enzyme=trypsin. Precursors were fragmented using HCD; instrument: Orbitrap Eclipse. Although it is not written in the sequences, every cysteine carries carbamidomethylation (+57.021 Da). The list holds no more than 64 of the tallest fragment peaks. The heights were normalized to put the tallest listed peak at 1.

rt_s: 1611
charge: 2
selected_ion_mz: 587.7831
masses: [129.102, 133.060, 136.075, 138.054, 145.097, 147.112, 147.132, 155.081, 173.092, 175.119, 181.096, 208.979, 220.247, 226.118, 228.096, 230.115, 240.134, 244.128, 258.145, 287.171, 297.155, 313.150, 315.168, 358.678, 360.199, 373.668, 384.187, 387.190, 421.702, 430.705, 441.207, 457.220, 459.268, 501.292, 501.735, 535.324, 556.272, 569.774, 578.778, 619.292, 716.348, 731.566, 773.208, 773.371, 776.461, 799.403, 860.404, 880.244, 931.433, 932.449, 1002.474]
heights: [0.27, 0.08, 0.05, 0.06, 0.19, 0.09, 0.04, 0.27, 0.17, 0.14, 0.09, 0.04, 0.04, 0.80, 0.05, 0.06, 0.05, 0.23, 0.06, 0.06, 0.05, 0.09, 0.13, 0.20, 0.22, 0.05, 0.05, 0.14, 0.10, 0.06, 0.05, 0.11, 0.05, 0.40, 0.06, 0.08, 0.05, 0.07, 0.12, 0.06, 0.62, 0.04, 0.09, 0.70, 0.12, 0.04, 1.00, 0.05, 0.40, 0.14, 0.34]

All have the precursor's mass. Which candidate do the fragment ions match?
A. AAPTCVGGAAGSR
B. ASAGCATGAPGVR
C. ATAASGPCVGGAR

Answer: C
Ion types: b and y; matched: 2 for A, 2 for B and 16 for C.

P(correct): 99%
Matched peaks:
- 175.119: y1
- 360.199: y4
- 459.268: y5
- 619.292: y6
- 716.348: y7
- 358.678: y7^2
- 773.371: y8
- 387.190: y8^2
- 860.404: y9
- 430.705: y9^2
- 931.433: y10
- 1002.474: y11
- 173.092: b2
- 244.128: b3
- 315.168: b4
- 556.272: b7
- 421.702: y9-18^2
- 457.220: y10-18^2
- 155.081: b2-18
- 226.118: b3-18
- 297.155: b4-18
- 384.187: b5-18
- 441.207: b6-18
- 145.097: a2
- 287.171: a4
- 578.778: p-18^2
- 230.115: int(AAS)
- 313.150: int(ASGP)